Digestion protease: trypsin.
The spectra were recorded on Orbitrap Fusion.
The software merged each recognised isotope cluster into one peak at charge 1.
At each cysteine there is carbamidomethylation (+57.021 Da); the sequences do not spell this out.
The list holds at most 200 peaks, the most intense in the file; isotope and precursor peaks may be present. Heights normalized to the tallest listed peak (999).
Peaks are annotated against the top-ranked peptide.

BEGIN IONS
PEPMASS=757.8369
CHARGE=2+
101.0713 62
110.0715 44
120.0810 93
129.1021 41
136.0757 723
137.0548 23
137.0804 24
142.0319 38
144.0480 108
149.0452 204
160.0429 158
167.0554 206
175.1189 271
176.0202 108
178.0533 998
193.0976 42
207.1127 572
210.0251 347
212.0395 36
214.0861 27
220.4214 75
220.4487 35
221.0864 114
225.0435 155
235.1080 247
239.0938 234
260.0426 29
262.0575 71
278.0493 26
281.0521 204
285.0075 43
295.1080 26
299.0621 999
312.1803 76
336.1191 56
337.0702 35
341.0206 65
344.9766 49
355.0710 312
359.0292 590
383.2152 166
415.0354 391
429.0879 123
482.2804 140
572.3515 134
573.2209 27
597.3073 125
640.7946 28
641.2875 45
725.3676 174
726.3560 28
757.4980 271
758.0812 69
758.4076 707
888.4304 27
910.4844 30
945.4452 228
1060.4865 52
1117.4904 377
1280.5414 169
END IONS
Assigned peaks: 175.12 (y1), 312.18 (y2), 383.22 (y3), 482.28 (y4), 597.31 (y5), 725.37 (y6), 888.43 (y7), 945.45 (y8), 1060.49 (y9), 1117.49 (y10), 1280.54 (y11), 640.79 (y11^2), 235.11 (b2), 207.11 (a2), 336.12 (internal-YGD), 101.07 (Q immonium), 110.07 (H immonium), 120.08 (F immonium), 136.08 (Y immonium), 137.08 (Y immonium+i)
Candidates, best first:
1. SFYGDGYQDVAHR [99%]
Formula: C67H91N19O22; Monoisotopic mass: 1513.6586 Da; Precursor error: +0.4 ppm; Backbone bonds with an ion: 11 of 12; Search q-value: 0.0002; Order not shown by the fragments: S1-F2